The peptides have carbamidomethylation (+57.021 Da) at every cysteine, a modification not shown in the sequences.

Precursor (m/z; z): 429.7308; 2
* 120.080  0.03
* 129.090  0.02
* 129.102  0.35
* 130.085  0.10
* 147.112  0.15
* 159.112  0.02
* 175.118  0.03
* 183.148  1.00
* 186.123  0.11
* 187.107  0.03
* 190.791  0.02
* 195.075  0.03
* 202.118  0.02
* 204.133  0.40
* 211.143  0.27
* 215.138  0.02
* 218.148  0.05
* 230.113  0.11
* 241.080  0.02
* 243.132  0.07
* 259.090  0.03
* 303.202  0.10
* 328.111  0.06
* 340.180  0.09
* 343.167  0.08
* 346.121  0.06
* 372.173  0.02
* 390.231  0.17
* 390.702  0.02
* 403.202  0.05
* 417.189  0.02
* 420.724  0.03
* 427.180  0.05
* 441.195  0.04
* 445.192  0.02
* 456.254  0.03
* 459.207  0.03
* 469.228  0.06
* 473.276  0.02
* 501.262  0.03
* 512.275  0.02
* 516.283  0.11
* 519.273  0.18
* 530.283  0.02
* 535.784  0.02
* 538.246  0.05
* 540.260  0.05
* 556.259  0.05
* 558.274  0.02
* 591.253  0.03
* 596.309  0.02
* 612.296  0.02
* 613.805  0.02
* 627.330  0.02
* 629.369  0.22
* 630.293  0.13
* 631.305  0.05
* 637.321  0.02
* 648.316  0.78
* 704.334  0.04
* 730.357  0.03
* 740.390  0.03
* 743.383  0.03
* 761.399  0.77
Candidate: PLEESVGK
How sure: firm
Formula: C37H63N9O14
Theoretical neutral mass: 857.4494 Da
Intensity explained: 76%
Backbone bonds with an ion: 7 of 7
Protein's organism: Caenorhabditis elegans
Peptide ends: one end was not made by the enzyme
Order taken from the database: none
Assignments:
mz,ion
147.112,y1
204.133,y2
303.202,y3
390.231,y4
519.273,y5
648.316,y6
761.399,y7
211.143,b2
469.228,b4
556.259,b5
129.102,y1-H2O
130.085,y1-NH3
186.123,y2-H2O
187.107,y2-NH3
501.262,y5-H2O
743.383,y7-H2O
538.246,b5-H2O
637.321,b6-H2O
183.148,a2
420.724,precursor-H2O++
215.138,internal LE-CO
241.080,internal EE-H2O
243.132,internal LE
259.090,internal EE
328.111,internal EES-H2O
346.121,internal EES
372.173,internal LEE
445.192,internal EESV
459.207,internal LEES

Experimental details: The biological source of the sample is Caenorhabditis elegans. Recorded for this sample: material: embryos; treatment: heat stress (26 °C); extract: GFP-Trap immunoprecipitation. The sample was digested using trypsin. For these measurements the instrument was Orbitrap Exploris 480 and fragmentation was done by HCD.